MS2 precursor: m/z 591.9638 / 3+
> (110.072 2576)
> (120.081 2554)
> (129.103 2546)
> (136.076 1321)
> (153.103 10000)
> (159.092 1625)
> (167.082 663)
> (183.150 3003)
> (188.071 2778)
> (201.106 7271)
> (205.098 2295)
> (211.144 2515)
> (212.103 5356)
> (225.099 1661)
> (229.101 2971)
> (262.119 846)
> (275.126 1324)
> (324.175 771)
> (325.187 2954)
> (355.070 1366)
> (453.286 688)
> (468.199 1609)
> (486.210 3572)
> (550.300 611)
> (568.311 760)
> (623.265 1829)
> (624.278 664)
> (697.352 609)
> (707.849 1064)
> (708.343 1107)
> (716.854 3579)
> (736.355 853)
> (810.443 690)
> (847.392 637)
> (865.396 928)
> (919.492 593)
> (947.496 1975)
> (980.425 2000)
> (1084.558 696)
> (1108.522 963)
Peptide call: LPMPNLKDELHHSGW
Match confidence: 0.99
Molecular formula: C80H120N22O22S; Calculated mass: 1772.8668 Da; Precursor error: +1.5 ppm; Intensity explained: 45%; From protein: Methanethiol oxidase (SELENBP1, Q13228); Protein's organism: Homo sapiens; Precursor neutral mass: 1772.870 Da; Order taken from the database: L1-P2, P4-L6, H12-S13
Assigned peaks:
  205.098 y1 +W
  262.119 y2 +G
  486.210 y4 +HS
  623.265 y5 +H
  736.355 y6 +L
  865.396 y7 +E
  980.425 y8 +D
  1108.522 y9 +K
  716.854 y12++ +PNL
  211.144 b2 +LP
  468.199 y4-H2O
  847.392 y7-H2O
  707.849 y12-H2O++
  708.343 y12-NH3++
  324.175 b3-H2O
  183.150 a2
  325.187 int. PNL
  453.286 int. PNLK
  568.311 int. PNLKD
  697.352 int. PNLKDE
  110.072 imm H
  159.092 imm W

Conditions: The sample was taken from Homo sapiens. Fragmentation by HCD.